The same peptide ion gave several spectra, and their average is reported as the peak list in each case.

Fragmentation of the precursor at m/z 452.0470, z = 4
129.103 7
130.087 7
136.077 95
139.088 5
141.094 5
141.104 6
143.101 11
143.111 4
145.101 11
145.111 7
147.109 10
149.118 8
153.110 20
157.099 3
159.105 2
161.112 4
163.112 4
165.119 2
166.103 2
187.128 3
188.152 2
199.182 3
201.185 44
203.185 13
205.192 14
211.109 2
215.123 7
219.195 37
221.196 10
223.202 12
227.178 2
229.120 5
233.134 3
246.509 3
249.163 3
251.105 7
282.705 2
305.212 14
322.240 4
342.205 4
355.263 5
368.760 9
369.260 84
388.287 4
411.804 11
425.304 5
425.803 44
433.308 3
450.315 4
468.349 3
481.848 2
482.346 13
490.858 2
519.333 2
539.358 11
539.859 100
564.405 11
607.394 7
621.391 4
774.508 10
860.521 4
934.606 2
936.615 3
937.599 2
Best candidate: [+304.2054]-K[+304.2054]IIDYIK[+304.2054] (0.60) / [+304.2054]-K[+304.2054]LLDYLK[+304.2054] (0.40)
Leucine and isoleucine cannot be told apart here.
Annotation for the leading candidate:
136.077,imm(Y)
199.182,internal II-CO
227.178,internal II
229.120,internal ID
282.705,y2++
305.212,whole tag
342.205,internal IID
369.260,b1++
425.803,b2++
433.308,y1-H2O+
482.346,b3++
539.859,b4++
564.405,y2+
621.391,b5++

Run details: Taxon: Escherichia coli. Fragmentation: HCD.